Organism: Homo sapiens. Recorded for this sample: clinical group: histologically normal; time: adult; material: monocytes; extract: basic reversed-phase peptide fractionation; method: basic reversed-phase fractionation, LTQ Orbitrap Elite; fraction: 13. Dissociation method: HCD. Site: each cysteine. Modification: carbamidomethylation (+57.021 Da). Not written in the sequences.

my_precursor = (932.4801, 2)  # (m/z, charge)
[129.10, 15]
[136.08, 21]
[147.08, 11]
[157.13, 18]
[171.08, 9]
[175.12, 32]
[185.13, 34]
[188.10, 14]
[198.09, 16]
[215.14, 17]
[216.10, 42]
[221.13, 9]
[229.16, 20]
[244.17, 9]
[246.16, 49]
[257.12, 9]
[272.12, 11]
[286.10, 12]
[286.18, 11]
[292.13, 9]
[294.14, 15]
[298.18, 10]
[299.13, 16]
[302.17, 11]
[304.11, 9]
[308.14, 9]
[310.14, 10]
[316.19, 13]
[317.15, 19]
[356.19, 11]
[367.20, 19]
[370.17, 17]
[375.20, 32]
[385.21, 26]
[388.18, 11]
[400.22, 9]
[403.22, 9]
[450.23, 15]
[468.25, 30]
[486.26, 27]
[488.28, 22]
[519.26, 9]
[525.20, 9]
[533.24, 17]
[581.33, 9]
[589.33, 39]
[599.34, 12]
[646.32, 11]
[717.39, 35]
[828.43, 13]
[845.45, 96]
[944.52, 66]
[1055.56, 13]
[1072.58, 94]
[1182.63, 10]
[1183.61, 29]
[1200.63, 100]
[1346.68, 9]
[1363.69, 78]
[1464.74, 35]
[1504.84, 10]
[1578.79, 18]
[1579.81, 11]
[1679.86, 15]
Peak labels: 175.12 is y1, 246.16 is y2, 375.20 is y3, 488.28 is y4, 589.33 is y5, 717.39 is y6, 845.45 is y7, 944.52 is y8, 1072.58 is y9, 1200.63 is y10, 1363.69 is y11, 1464.74 is y12, 1578.79 is y13, 185.13 is b2, 286.18 is b3, 400.22 is b4, 828.43 is y7-NH3, 1182.63 is y10-H2O, 1183.61 is y10-NH3, 646.32 is b6-H2O, 157.13 is a2, 188.10 is TN-CO internal, 198.09 is TN-H2O internal, 215.14 is TL internal, 216.10 is TN internal, 257.12 is QQ internal, 292.13 is YQ internal, 299.13 is TNT-H2O internal, 317.15 is TNT internal, 356.19 is QQV internal, 388.18 is ATNT internal, 519.26 is YQQV internal, 136.08 is imm(Y)
Leading candidate: IATNTYQQVQQTLEAR, confident
PTMs: none
Formula: C79H130N24O28
Theoretical neutral mass: 1862.9486 Da
Error: -1.6 ppm
Intensity explained: 71%
Backbone bonds with an ion: 14 of 15
Source protein: RNA-binding protein 42 (RBM42, Q9BTD8)
Residues: 87-102
Organism: Homo sapiens
Measured neutral mass: 1862.946 Da